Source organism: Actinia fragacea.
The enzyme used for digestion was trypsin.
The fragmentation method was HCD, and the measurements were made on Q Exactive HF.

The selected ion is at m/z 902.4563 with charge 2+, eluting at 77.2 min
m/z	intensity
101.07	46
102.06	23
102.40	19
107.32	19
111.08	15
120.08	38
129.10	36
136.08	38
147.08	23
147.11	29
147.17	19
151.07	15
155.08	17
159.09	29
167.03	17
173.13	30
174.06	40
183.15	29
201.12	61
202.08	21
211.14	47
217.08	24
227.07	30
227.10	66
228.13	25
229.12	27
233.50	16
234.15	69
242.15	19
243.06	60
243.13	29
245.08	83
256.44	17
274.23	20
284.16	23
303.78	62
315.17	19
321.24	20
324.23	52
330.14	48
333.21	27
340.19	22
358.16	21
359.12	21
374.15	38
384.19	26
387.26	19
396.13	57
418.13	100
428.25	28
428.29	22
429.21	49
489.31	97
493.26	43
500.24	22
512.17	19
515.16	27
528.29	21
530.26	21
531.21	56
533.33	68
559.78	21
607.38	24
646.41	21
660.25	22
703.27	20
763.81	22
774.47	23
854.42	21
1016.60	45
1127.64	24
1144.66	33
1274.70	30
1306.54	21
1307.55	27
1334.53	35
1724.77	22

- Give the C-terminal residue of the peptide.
  Lysine, K.

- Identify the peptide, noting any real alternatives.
  [Acetyl]-MEDLEQLEQLSLVSK
Match confidence: confident, 99%

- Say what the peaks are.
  {"101.07": "imm Q", "102.06": "imm E", "129.10": "y1-H2O", "147.11": "y1", "174.06": "b1", "234.15": "y2", "333.21": "y3", "358.16": "internal EDL", "418.13": "b3", "428.29": "y4-H2O", "531.21": "b4", "533.33": "y5", "646.41": "y6", "660.25": "b5", "774.47": "y7", "1016.60": "y9", "1127.64": "y10-NH3", "1144.66": "y10"}

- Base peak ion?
  m/z 418.13 corresponds to b3, i.e. the first 3 residues (MED), charge 1+.

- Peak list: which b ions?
  b1, b3, b4 and b5.

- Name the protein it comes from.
  RNA helicase (LOC116286429, A0A6P8GX15, Actinia tenebrosa), residues 1 to 15.